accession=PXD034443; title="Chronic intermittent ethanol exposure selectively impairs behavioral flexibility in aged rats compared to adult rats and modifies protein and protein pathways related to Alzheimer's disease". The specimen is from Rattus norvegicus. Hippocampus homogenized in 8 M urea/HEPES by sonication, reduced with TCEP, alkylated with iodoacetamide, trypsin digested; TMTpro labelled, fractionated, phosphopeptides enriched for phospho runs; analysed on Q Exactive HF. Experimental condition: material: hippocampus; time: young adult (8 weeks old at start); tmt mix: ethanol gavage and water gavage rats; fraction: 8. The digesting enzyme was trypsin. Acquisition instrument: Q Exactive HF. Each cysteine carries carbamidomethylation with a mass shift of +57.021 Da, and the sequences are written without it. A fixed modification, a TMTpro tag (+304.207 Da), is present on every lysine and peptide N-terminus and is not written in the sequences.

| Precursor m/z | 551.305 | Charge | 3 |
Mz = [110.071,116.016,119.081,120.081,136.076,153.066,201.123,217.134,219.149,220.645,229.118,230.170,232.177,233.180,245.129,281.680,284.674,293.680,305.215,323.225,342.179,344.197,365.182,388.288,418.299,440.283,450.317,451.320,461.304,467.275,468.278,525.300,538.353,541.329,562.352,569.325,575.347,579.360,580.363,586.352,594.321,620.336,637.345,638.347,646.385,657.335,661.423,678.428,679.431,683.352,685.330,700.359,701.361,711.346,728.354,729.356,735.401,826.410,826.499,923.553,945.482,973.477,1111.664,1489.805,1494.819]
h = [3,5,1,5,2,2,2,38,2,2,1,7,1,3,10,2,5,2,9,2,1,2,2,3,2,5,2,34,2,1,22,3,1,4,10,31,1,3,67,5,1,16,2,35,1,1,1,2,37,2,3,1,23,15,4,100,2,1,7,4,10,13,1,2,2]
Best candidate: YTCPFVEK (confidence 99%)
Modified residues: only the fixed ones | Molecular formula: C64[13C]14H120N12[15N]4O20S | Explained intensity: 77% | Protein match: Membrane-associated phosphatidylinositol transfer protein 1 (Pitpnm1, Q5U2N3) | Taxon: Rattus norvegicus | Residues the ladder does not order: none
Interpreted peaks: {"b(3)": 729.356, "y(2)": 580.363, "internal-PF-CO": 217.134, "y(3)": 679.431, "y(1)": 451.320, "b(2)": 569.325, "a(3)": 701.361, "b(1)": 468.278, "b(3)-H2O": 711.346, "b(5)": 973.477, "y(2)-H2O": 562.352, "internal-PF": 245.129, "a(5)": 945.482, "tag ion": 305.215, "y(4)": 826.499, "a(1)": 440.283, "immonium F": 120.081, "y(5)": 923.553, "a(2)": 541.329, "internal-VE-CO": 201.123, "immonium Y": 136.076, "y(2)-H2O 2+": 281.680, "internal-PFV": 344.197, "internal-VE": 229.118, "b(4)": 826.410, "y(3)-H2O": 661.423}